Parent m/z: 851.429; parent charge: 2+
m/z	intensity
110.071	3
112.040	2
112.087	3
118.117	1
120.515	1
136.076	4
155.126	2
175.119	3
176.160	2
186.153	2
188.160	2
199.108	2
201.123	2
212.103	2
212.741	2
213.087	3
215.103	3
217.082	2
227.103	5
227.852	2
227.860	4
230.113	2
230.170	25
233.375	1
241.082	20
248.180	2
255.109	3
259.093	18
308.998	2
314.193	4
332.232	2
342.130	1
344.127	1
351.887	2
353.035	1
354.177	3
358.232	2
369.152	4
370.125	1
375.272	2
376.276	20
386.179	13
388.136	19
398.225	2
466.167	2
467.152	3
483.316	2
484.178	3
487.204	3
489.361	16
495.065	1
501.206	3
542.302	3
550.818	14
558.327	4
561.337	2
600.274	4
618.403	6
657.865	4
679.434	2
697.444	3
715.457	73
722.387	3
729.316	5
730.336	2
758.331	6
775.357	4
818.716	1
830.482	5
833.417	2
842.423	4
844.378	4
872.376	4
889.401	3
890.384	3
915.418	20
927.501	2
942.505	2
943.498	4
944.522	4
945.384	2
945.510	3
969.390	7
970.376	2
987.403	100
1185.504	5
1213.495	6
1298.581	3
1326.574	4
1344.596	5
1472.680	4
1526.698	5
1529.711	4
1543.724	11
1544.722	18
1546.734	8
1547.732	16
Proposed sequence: (+42.01)-SEEVDRNDPELK(+229.16)
ID confidence: 99%
Could also be: -
Mods: acetylation on the N-terminus and a TMT 6/10/11-plex tag on K12
Calculated monoisotopic mass: 1700.8420 Da
Share of listed intensity explained: 67%
Backbone bonds with an ion: 10 of 11
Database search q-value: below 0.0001
Precursor neutral mass: 1700.843 Da
Order taken from the database: S1-E2
Assigned peaks: immonium R-NH3 112.09, int. PE-CO 199.11, int. DP 213.09, int. VD 215.10, int. PE 227.10, tag ion 230.17, b2-H2O 241.08, b2 259.09, int. DPE 342.13, b3-H2O 370.13, y1 376.28, int. DRN 386.18, b3 388.14, b4 487.20, y2 489.36, int. DRND 501.21, y7-NH3(2+) 542.30, y7(2+) 550.82, y3 618.40, y9(2+) 657.87, y4-H2O 697.44, y4 715.46, y10(2+) 722.39, a6 730.34, b6 758.33, y5 830.48, precursor-H2O(2+) 842.42, a7 844.38, b7 872.38, y6-NH3 927.50, y6 944.52, b8-H2O 969.39, b8-NH3 970.38, b8 987.40, a10 1185.50, b10 1213.50, a11 1298.58, b11 1326.57

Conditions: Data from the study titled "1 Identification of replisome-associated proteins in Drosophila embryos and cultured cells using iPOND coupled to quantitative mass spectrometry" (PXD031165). Sampled organism(s): Drosophila melanogaster. Experimental condition: extract: iPOND streptavidin pull-down of EdU-labelled nascent chromatin; multiplexed conditions: EdU pulse and thymidine chase replicates. Digestion: trypsin. Fragmentation = HCD.